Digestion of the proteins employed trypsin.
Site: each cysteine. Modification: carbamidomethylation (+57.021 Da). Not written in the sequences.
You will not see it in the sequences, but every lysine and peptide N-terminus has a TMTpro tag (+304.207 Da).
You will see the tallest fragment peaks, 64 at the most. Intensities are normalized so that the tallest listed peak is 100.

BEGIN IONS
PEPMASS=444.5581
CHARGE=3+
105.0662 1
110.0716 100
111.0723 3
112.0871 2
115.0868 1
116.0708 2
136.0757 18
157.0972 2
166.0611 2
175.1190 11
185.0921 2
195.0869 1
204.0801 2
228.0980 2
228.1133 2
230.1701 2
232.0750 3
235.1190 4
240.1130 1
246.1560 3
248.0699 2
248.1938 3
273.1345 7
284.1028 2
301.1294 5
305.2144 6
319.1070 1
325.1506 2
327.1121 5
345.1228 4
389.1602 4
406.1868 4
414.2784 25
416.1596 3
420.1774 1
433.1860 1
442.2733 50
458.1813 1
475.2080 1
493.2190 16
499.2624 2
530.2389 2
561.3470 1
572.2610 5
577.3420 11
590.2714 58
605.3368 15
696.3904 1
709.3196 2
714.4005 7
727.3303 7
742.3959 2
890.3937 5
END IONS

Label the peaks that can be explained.
y1 = 175.1190 | y2 = 246.1560 | y3 = 406.1868 | y4 = 493.2190 | y5 = 590.2714 | y6 = 727.3303 | y7 = 890.3937 | b1 = 442.2733 | b2 = 605.3368 | b3 = 742.3959 | y3-NH3 = 389.1602 | y4-H2O = 475.2080 | y5-H2O = 572.2610 | y6-H2O = 709.3196 | a1 = 414.2784 | a2 = 577.3420 | a3 = 714.4005 | int. PS-CO = 157.0972 | int. PS = 185.0921 | int. CA-CO = 204.0801 | int. CA = 232.0750 | int. HP = 235.1190 | int. SC = 248.0699 | int. YH-CO = 273.1345 | int. YH = 301.1294 | int. SCA = 319.1070 | int. PSC-H2O = 327.1121 | int. PSC = 345.1228 | int. PSCA = 416.1596 | immonium H = 110.0716 | immonium R-NH3 = 112.0871 | immonium Y = 136.0757 | cleaved tag = 305.2144

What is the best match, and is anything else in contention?
HYHPSCAR - firm, 99%

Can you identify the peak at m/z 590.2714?
At m/z 590.2714 the ion is y5, which denotes the last 5 residues (PSCAR), charge 1+.

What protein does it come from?
Actin-binding LIM protein 1 (ABLIM1, O14639), residues 303 to 310.